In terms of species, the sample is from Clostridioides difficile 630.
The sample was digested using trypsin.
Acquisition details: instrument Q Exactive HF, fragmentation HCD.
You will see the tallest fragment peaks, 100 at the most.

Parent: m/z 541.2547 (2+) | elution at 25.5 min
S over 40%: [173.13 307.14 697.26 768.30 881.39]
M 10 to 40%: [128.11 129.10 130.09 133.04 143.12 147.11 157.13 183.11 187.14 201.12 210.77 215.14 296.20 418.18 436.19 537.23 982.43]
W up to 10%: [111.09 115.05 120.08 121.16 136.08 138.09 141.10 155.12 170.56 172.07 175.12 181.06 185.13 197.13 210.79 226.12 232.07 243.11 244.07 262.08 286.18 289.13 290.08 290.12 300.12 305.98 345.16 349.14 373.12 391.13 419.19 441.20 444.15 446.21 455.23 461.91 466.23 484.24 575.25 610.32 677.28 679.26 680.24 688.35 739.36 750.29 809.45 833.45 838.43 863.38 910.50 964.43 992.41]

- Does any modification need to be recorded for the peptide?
  Yes, the peptide is modified: carbamidomethylation on C5 and carbamidomethylation on C8.

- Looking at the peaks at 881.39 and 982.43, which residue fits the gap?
  The gap is 101.04, which matches threonine (T), residue mass 101.05.

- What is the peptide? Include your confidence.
  VTLAC[Carbamidomethyl]TEC[Carbamidomethyl]K (99%)

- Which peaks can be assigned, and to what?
  129.10: y1-H2O
130.09: y1-NH3
133.04: C(cam) immonium
147.11: y1
157.13: LA-CO internal
173.13: a2
183.11: b2-H2O
185.13: LA internal
187.14: TL-CO internal
197.13: TL-H2O internal
201.12: b2
215.14: TL internal
232.07: AC[Carbamidomethyl] internal
244.07: C[Carbamidomethyl]T-H2O internal
262.08: C[Carbamidomethyl]T internal
286.18: TLA internal
289.13: y2-H2O
290.08: EC[Carbamidomethyl] internal
290.12: y2-NH3
296.20: b3-H2O
307.14: y2
345.16: LAC[Carbamidomethyl] internal
349.14: y5 2+
373.12: C[Carbamidomethyl]TE-H2O internal
391.13: C[Carbamidomethyl]TE internal
418.18: y3-H2O
436.19: y3
537.23: y4
679.26: y5-H2O
680.24: y5-NH3
697.26: y5
750.29: y6-H2O
768.30: y6
863.38: y7-H2O
881.39: y7
964.43: y8-H2O
982.43: y8

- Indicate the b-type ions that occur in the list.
  b2.

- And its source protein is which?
  Large ribosomal subunit protein bL33 (rpmG, Q18CE3), residues 5 to 13.

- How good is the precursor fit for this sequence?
  Calculated m/z: 541.2545; error: +0.4 ppm.